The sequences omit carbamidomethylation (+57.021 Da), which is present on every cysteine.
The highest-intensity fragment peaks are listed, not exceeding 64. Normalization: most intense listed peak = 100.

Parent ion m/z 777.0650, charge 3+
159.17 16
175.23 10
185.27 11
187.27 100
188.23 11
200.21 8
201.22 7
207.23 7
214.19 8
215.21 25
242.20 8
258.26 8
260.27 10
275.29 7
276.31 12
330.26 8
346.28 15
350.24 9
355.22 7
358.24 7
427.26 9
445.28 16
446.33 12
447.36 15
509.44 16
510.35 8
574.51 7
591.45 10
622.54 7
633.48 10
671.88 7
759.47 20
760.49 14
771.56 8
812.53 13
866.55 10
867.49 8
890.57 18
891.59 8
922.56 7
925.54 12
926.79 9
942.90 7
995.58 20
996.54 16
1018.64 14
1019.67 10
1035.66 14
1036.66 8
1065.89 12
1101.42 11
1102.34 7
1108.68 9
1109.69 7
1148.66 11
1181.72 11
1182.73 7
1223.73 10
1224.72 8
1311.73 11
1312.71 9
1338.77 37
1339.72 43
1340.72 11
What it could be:
#1 KAYDLQSDNLYKSDLEWLK - high, 99%
Calculated mass: 2328.1638 Da
Precursor mass error: +4.0 ppm
Bond coverage: 8 of 18
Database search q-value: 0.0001
Protein match: Nebulin (NEB, P20929)
Fragment assignments: 159.17 -> imm(W), 200.21 -> b2, 242.20 -> y2-18, 260.27 -> y2, 346.28 -> b3-17, 446.33 -> y3, 509.44 -> b9-18^2, 591.45 -> b5 or y9^2, 812.53 -> b14-18^2, 890.57 -> y7, 891.59 -> y7+i, 926.79 -> y15^2, 1018.64 -> y8, 1019.67 -> y8+i, 1035.66 -> b17^2 or b9, 1065.89 -> y17^2, 1101.42 -> y18^2, 1148.66 -> b10, 1181.72 -> y9, 1182.73 -> y9+i, 1311.73 -> b11, 1312.71 -> b11+i

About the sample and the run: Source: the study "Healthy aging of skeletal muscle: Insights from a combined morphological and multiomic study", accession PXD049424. Material from Homo sapiens was analysed. The sample: material: skeletal muscle biopsy; clinical group: healthy (no neuromuscular disorder); extract: whole tissue protein lysate, tryptic digest. Digestion: trypsin. The instrument in this experiment was Orbitrap Fusion Lumos; ions were fragmented by HCD. Low-resolution MS/MS; allow 0.5 m/z on fragment masses.